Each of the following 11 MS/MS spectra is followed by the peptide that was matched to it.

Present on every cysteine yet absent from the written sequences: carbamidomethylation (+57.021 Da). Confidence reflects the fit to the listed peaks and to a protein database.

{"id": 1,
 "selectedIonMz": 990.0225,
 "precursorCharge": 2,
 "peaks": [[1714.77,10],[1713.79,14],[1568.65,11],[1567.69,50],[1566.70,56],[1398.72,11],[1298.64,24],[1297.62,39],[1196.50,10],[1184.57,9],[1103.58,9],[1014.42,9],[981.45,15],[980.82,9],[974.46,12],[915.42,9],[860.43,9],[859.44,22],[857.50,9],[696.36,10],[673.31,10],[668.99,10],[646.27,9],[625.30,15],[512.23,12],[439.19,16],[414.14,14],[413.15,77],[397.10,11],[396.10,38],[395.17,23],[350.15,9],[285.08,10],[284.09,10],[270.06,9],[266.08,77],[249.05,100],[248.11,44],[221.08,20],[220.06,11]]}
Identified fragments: 284.09 is y2 | 512.23 is y4 | 625.30 is y5 | 696.36 is y6 | 859.44 is y7 | 974.46 is y8 | 1297.62 is y11 | 1398.72 is y12 | 1566.70 is y14 | 1713.79 is y15 | 857.50 is y15 2+ | 266.08 is b2 | 413.15 is b3 | 248.11 is b2-H2O | 249.05 is b2-NH3 | 395.17 is b3-H2O | 396.10 is b3-NH3 | 1103.58 is b10-NH3 | 980.82 is parent-H2O 2+ | 397.10 is b3-NH3 isotope | 414.14 is b3 isotope | 860.43 is y7 isotope | 1298.64 is y11 isotope | 1567.69 is y14 isotope | 1714.77 is y15 isotope
Sequences that fit:
#1 QHFPATPLLDYALEVEK[+8.0142] | 99%

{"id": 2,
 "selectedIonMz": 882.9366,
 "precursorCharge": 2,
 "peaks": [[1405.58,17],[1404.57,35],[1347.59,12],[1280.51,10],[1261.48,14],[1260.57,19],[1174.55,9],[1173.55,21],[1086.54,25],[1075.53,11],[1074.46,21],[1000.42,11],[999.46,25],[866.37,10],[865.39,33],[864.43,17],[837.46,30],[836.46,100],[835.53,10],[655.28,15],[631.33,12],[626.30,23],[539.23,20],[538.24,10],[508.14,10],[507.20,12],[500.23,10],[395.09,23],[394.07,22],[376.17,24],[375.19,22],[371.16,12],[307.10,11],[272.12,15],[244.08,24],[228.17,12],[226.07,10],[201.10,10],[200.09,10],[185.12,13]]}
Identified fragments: 185.12 is y1 | 272.12 is y2 | 371.16 is y3 | 539.23 is y5 | 626.30 is y6 | 836.46 is y8 | 999.46 is y9 | 500.23 is y9 2+ | 1086.54 is y10 | 1173.55 is y11 | 1260.57 is y12 | 1347.59 is y13 | 1404.57 is y14 | 244.08 is b3-H2O | 837.46 is y8 isotope | 1000.42 is y9 isotope | 1174.55 is y11 isotope | 1261.48 is y12 isotope | 1405.58 is y14 isotope
Sequences that fit:
#1 SSSVGSSSSYPISPAVSR[+10.0083] | 99%

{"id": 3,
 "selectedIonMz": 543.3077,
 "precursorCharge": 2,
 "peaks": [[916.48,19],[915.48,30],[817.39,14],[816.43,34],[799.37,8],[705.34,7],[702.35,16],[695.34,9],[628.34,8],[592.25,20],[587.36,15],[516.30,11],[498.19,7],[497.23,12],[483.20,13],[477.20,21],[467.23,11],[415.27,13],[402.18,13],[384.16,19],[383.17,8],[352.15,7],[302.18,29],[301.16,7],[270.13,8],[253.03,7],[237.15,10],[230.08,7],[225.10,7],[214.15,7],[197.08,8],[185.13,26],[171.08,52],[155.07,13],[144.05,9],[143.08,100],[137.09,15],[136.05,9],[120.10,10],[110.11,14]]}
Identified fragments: 155.07 is y1 | 302.18 is y2 | 415.27 is y3 | 516.30 is y4 | 587.36 is y5 | 702.35 is y6 | 352.15 is y6 2+ | 816.43 is y7 | 915.48 is y8 | 171.08 is b2 | 270.13 is b3 | 384.16 is b4 | 137.09 is y1-H2O | 799.37 is y7-NH3 | 253.03 is b3-NH3 | 143.08 is a2 | 120.10 is immonium F | 817.39 is y7 isotope | 916.48 is y8 isotope
Sequences that fit:
#1 AVVNDATIFK[+8.0142] | 99%

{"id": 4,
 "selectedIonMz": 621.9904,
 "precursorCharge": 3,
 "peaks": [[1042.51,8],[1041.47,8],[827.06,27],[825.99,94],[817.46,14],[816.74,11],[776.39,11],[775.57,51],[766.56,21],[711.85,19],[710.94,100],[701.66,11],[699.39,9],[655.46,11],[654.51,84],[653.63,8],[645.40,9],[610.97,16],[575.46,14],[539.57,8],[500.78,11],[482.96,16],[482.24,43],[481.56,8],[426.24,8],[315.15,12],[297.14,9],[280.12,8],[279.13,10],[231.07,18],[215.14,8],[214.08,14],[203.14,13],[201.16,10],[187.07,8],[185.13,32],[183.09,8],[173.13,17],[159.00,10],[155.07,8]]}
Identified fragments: 185.13 is y1 | 482.24 is y7 2+ | 539.57 is y8 2+ | 575.46 is y9 2+ | 654.51 is y11 2+ | 710.94 is y12 2+ | 775.57 is y13 2+ | 825.99 is y14 2+ | 214.08 is b3 | 315.15 is b4 | 645.40 is y11-H2O 2+ | 766.56 is y13-H2O 2+ | 297.14 is b4-H2O | 426.24 is b5-H2O
Sequences that fit:
#1 GGVTEISAADK[+8.0142]AEEFR[+10.0083]R[+10.0083] | 99%

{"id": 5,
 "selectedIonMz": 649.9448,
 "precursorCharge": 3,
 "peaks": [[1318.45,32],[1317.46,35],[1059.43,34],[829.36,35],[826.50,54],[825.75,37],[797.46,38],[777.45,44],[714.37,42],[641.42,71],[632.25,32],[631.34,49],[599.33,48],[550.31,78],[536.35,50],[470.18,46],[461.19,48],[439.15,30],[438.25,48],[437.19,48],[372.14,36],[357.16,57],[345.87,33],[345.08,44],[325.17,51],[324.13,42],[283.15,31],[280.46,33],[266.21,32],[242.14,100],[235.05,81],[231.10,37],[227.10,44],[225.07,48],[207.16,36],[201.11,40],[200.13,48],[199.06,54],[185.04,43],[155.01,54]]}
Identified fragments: 155.01 is y1 | 242.14 is y2 | 357.16 is y3 | 470.18 is y4 | 599.33 is y5 | 714.37 is y6 | 829.36 is y7 | 1059.43 is y9 | 1317.46 is y11 | 777.45 is y13 2+ | 825.75 is y14 2+ | 631.34 is b6 | 1318.45 is y11 isotope
Sequences that fit:
#1 APEPHVEEDDDDELDSK[+8.0142] | 99%

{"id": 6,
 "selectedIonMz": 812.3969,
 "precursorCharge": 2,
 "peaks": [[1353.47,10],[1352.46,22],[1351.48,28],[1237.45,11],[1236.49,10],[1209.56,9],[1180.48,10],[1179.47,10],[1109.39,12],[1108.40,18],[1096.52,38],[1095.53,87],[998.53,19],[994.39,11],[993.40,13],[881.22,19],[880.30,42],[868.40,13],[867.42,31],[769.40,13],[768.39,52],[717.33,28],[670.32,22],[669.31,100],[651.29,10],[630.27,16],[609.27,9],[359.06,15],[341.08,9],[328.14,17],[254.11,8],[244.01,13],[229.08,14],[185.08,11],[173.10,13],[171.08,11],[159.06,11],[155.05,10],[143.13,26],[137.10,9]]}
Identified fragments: 185.08 is y1 | 669.31 is y5 | 768.39 is y6 | 867.42 is y7 | 998.53 is y8 | 1095.53 is y9 | 1209.56 is y10 | 171.08 is b2 | 651.29 is y5-H2O | 609.27 is b6-NH3 | 143.13 is a2 | 670.32 is y5 isotope | 769.40 is y6 isotope | 868.40 is y7 isotope | 1096.52 is y9 isotope
Sequences that fit:
#1 GIEDNPMVVPLCNR[+10.0083] | 99%

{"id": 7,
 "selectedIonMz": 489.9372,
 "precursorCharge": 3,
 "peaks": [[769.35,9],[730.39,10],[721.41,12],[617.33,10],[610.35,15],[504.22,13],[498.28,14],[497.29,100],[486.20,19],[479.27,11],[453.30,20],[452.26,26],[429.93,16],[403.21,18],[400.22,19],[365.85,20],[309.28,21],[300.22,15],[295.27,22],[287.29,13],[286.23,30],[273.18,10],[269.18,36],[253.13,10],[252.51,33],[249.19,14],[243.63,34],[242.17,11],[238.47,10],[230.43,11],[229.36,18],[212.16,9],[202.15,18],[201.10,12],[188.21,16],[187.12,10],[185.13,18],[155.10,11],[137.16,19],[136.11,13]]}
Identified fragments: 155.10 is y1 | 212.16 is y2 | 269.18 is y3 | 400.22 is y4 | 497.29 is y5 | 610.35 is y6 | 403.21 is b4 | 202.15 is b4 2+ | 504.22 is b5 | 252.51 is b5 2+ | 617.33 is b6 | 309.28 is b6 2+ | 730.39 is b7 | 365.85 is b7 2+ | 429.93 is b8 2+ | 137.16 is y1-H2O | 479.27 is y5-H2O | 721.41 is y7-NH3 | 486.20 is b5-H2O or b9 2+ | 498.28 is y5 isotope
Sequences that fit:
#1 HAGHTLLQIPMGGK[+8.0142] | 99%

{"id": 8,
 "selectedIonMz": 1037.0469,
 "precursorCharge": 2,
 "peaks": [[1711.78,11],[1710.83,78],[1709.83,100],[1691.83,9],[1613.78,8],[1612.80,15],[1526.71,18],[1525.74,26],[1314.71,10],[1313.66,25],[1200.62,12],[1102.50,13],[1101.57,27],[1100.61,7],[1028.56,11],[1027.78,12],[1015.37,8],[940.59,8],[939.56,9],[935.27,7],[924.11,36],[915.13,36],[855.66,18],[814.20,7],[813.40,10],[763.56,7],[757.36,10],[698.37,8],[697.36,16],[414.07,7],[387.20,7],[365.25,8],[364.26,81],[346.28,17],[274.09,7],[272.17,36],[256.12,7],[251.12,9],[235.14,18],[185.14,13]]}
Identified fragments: 185.14 is y1 | 256.12 is y2 | 757.36 is y7 | 1101.57 is y10 | 1200.62 is y11 | 1313.66 is y12 | 1525.74 is y14 | 763.56 is y14 2+ | 1612.80 is y15 | 1709.83 is y16 | 855.66 is y16 2+ | 924.11 is y17 2+ | 364.26 is b3 | 1691.83 is y16-H2O | 915.13 is y17-H2O 2+ | 346.28 is b3-H2O | 365.25 is b3 isotope | 1102.50 is y10 isotope | 1314.71 is y12 isotope | 1526.71 is y14 isotope | 1613.78 is y15 isotope | 1710.83 is y16 isotope
Sequences that fit:
#1 LLHPSPDLVSQEATLSEAR[+10.0083] | 99%

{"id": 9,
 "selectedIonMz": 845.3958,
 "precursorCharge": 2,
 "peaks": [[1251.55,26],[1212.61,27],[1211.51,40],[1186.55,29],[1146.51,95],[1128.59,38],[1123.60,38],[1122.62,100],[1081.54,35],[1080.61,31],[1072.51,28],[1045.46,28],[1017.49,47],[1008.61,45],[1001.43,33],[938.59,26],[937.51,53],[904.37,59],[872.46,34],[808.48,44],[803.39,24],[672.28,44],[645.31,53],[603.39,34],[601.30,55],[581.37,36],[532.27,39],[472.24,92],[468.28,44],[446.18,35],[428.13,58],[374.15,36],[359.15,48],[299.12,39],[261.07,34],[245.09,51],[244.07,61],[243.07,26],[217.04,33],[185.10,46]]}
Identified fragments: 185.10 is y1 | 532.27 is y4 | 645.31 is y5 | 872.46 is y7 | 1001.43 is y8 | 1072.51 is y9 | 1186.55 is y10 | 244.07 is b3 | 1045.46 is b10
Sequences that fit:
#1 AGDMENAENILTVM[+15.9949]R[+10.0083] | 99%

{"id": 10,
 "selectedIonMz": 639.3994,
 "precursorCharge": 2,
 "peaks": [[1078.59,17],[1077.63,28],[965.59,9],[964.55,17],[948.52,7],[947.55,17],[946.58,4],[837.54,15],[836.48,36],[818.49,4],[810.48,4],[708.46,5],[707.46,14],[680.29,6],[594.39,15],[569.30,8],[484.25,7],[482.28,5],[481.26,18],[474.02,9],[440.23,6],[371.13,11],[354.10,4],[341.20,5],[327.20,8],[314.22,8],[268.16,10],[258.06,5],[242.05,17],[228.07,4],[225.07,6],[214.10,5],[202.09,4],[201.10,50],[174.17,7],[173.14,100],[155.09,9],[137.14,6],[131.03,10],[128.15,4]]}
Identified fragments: 155.09 is y1 | 268.16 is y2 | 481.26 is y4 | 594.39 is y5 | 707.46 is y6 | 836.48 is y7 | 964.55 is y8 | 1077.63 is y9 | 201.10 is b2 | 314.22 is b3 | 137.14 is y1-H2O | 818.49 is y7-H2O | 946.58 is y8-H2O | 947.55 is y8-NH3 | 474.02 is y8-H2O 2+ | 173.14 is a2 | 482.28 is y4 isotope | 708.46 is y6 isotope | 837.54 is y7 isotope | 948.52 is y8-NH3 isotope | 965.59 is y8 isotope | 1078.59 is y9 isotope
Sequences that fit:
#1 TVLQELINVLK[+8.0142] | 99%

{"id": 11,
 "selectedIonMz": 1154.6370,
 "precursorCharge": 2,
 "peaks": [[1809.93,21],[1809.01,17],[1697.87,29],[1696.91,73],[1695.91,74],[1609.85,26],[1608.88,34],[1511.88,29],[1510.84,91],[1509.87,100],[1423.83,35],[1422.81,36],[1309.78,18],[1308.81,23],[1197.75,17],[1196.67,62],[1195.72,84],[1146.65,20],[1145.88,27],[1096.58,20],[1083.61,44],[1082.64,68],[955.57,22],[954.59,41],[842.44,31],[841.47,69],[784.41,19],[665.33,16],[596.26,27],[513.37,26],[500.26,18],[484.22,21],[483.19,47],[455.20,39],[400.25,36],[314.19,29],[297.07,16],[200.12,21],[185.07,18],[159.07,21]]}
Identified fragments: 185.07 is y1 | 400.25 is y4 | 513.37 is y5 | 784.41 is y8 | 841.47 is y9 | 954.59 is y10 | 1082.64 is y11 | 1195.72 is y12 | 1308.81 is y13 | 1422.81 is y14 | 1509.87 is y15 | 1608.88 is y16 | 1695.91 is y17 | 1809.01 is y18 | 200.12 is b2 | 314.19 is b3 | 500.26 is b4 | 297.07 is b3-NH3 | 483.19 is b4-NH3 | 596.26 is b5-NH3 | 1096.58 is b10-NH3 | 1145.88 is parent-H2O 2+ | 159.07 is immonium W | 842.44 is y9 isotope | 955.57 is y10 isotope | 1083.61 is y11 isotope | 1196.67 is y12 isotope | 1309.78 is y13 isotope | 1423.83 is y14 isotope | 1510.84 is y15 isotope | 1609.85 is y16 isotope | 1696.91 is y17 isotope | 1809.93 is y18 isotope
Sequences that fit:
#1 QANWLSVSNIIQLGGTIIGSAR[+10.0083] | 99%

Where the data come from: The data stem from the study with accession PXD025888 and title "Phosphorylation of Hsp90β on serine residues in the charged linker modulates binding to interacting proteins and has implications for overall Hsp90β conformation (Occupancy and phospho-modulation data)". Organism(s): Homo sapiens. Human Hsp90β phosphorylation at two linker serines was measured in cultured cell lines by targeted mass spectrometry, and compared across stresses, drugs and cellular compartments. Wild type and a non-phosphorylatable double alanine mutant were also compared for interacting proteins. Mass spectrometer used: Orbitrap Fusion. MS2 resolution: low (0.5 m/z tolerance).